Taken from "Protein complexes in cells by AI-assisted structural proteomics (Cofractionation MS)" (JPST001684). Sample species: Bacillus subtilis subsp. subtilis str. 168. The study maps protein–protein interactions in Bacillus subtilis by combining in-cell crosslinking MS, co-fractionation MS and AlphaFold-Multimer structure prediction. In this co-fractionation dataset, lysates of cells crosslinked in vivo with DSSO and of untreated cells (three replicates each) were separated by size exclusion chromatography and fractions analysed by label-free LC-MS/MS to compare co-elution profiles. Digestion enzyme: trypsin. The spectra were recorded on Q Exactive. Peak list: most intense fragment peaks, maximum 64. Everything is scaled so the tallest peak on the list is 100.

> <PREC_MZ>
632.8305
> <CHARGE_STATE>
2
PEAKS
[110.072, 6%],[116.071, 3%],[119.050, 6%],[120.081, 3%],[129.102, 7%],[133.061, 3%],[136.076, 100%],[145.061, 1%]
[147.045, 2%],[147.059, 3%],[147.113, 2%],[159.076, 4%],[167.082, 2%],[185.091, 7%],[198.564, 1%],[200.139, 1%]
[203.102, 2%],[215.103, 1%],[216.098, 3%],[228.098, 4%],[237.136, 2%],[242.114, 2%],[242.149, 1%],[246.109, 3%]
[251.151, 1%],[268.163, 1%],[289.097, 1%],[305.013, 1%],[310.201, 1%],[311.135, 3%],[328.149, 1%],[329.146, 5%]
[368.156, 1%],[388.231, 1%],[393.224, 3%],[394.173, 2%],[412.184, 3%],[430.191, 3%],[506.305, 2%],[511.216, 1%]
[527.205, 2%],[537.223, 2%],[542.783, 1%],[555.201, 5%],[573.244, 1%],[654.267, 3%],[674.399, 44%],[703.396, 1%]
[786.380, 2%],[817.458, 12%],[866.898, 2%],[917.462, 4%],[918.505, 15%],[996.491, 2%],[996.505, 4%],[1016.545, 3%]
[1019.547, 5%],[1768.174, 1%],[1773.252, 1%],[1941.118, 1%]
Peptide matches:
* SGTTTE(me)PAIAFR [0.90]
Modified residues: methylation on E6 | Elemental formula: C55H89N15O19 | Explained intensity: 32% | Cleavages seen: 7 of 11 | Precursor neutral mass: 1263.646 Da | Stretches of unproven order: S1-G2, P7-A8, A10-R12
Labelled peaks: [(674.40, "y6"), (918.51, "y8"), (817.46, "y7"), (1019.55, "y9"), (329.15, "b4-H2O"), (228.10, "b3-H2O"), (246.11, "b3"), (393.22, "y3"), (120.08, "imm(F)"), (430.19, "b5-H2O"), (506.31, "y4"), (145.06, "b2"), (573.24, "b6-H2O")]